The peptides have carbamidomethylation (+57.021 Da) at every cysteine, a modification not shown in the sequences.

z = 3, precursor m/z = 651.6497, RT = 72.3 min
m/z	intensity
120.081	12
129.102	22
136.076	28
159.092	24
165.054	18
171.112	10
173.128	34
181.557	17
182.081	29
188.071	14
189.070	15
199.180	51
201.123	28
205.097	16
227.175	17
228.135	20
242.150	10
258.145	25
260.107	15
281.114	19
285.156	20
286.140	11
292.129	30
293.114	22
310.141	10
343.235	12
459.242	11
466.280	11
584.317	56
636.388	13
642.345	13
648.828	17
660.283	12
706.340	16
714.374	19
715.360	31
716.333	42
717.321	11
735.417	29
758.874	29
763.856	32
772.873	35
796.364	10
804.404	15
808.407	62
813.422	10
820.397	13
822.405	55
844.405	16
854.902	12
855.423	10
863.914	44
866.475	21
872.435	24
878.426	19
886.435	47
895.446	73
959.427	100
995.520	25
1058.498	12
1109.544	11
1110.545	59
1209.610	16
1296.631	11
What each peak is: 182.08 = y1 +Y | 310.14 = y2 +Q | 735.42 = y6 | 895.45 = y7 +C | 1109.54 = y9 +DV | 584.32 = b6 | 715.36 = b7 +M | 844.41 = b8 +E | 959.43 = b9 +D | 1058.50 = b10 +V | 716.33 = b13++ +CGR | 772.87 = b14++ +L | 822.41 = b15++ +V | 886.44 = b16++ +Q | 292.13 = y2-H2O | 293.11 = y2-NH3 | 878.43 = y7-NH3 | 171.11 = internal LG | 228.14 = internal VQ | 242.15 = internal LGA | 260.11 = internal VC | 136.08 = imm. Y
First choice: ARLGADMEDVCGRLVQY (prob. 99%)
Formula: C81H133N25O27S2 | Backbone bonds with an ion: 10 of 16 | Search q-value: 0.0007 | Protein match: Apolipoprotein E (APOE, P02649) | Protein's organism: Homo sapiens | Observed mass: 1951.927 Da | Peptide ends: one end was not made by the enzyme | Stretches of unproven order: A1-D6, G12-R13

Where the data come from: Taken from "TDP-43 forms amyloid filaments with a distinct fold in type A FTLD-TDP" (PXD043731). Taxon: Homo sapiens. Proteolysis: chymotrypsin. Instrument = Orbitrap Eclipse; fragmentation = HCD.